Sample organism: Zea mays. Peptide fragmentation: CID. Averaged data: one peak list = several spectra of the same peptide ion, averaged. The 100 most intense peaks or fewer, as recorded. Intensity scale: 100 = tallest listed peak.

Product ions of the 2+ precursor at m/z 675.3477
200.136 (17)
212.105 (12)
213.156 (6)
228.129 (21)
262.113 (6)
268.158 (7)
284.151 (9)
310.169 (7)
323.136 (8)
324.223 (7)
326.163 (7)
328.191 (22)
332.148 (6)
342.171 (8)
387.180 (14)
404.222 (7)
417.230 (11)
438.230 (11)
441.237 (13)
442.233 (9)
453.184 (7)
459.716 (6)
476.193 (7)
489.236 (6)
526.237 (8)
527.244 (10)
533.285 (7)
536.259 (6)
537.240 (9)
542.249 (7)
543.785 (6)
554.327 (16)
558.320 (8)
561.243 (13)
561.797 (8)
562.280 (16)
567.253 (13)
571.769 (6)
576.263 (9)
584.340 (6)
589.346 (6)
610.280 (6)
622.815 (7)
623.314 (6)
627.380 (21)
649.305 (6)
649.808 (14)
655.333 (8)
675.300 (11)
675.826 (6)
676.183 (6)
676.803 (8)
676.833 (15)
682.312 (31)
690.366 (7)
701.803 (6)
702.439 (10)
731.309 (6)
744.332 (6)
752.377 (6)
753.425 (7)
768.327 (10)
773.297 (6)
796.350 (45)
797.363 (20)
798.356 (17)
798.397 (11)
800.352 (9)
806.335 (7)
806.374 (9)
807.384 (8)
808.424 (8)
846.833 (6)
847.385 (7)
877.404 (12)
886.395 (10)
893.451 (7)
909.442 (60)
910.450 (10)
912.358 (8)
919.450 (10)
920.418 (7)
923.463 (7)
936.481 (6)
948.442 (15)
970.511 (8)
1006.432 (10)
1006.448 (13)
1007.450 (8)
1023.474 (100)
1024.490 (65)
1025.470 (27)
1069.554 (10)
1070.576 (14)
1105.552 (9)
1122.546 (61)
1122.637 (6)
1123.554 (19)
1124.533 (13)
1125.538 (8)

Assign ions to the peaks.
404.222 y3 +QEK; 682.312 y5 +FM; 796.350 y6 +N; 909.442 y7 +L; 1023.474 y8 +N; 1122.546 y9 +V; 228.129 b2 +NL; 441.237 b4 +VN; 554.327 b5 +L; 387.180 y3-NH3; 1006.448 y8-NH3; 1105.552 y9-NH3; 310.169 b3-NH3; 798.397 b7-NH3; 200.136 a2; 342.171 int(NLN); 489.236 int(NLNF); 797.363 y6 iso1; 798.356 y6 iso2; 910.450 y7 iso1; 1007.450 y8-NH3 iso1; 1024.490 y8 iso1; 1123.554 y9 iso1

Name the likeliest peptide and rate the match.
NLVNLNFMQEK - 99%

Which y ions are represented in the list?
y3, y5, y6, y7, y8 and y9.

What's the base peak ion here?
m/z: 1023.474 | Ion: y8 | Description: the last 8 residues (NLNFMQEK), charge 1+

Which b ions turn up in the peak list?
b2, b4 and b5.